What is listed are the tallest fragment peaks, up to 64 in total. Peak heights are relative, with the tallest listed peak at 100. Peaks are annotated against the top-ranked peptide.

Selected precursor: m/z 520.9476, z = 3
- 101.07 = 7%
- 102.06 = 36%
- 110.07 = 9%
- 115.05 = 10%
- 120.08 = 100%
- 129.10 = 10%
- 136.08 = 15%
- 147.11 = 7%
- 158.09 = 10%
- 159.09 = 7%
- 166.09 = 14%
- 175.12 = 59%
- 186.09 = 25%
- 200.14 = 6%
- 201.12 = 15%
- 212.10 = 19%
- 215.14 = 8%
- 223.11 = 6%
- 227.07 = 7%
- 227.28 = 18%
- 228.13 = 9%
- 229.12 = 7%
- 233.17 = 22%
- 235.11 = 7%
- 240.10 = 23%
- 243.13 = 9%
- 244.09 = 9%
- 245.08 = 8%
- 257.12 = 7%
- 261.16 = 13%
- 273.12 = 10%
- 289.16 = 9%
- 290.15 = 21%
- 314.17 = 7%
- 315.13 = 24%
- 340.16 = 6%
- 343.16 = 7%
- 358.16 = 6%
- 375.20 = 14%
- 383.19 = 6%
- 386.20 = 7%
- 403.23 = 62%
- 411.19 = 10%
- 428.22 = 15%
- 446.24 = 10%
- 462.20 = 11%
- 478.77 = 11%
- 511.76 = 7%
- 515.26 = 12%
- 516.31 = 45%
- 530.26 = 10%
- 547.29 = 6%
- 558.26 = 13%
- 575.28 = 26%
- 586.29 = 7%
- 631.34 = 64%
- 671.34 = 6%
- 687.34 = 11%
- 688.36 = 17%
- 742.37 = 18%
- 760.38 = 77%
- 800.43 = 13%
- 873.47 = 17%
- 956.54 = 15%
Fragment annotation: y1 = 175.12 | y2 = 290.15 | y3 = 403.23 | y4 = 516.31 | y5 = 631.34 | y6 = 760.38 | y7 = 873.47 | b2 = 261.16 | b3 = 375.20 | b4 = 446.24 | b5 = 575.28 | b6 = 688.36 | y1-NH3 = 158.09 | y2-NH3 = 273.12 | y3-NH3 = 386.20 | y6-H2O = 742.37 | b5-NH3 = 558.26 | b6-NH3 = 671.34 | a2 = 233.17 | a5 = 547.29 | internal NA = 186.09 | internal LN-CO = 200.14 | internal DI-CO = 201.12 | internal EI-CO = 215.14 | internal ED-H2O = 227.07 | internal LN = 228.13 | internal DI = 229.12 | internal EI = 243.13 | internal ED = 245.08 | internal AEI = 314.17 | internal NAE = 315.13 | internal IED = 358.16 | internal LNAE = 428.22 | immonium E = 102.06 | immonium F = 120.08
Candidate: FLNAEIIEDILDR, 0.99
Chemical formula: C70H113N17O23; Theoretical neutral mass: 1559.8195 Da; Precursor error: +0.9 ppm; Explained intensity: 73%

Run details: Digested with trypsin. Peptide fragmentation: HCD.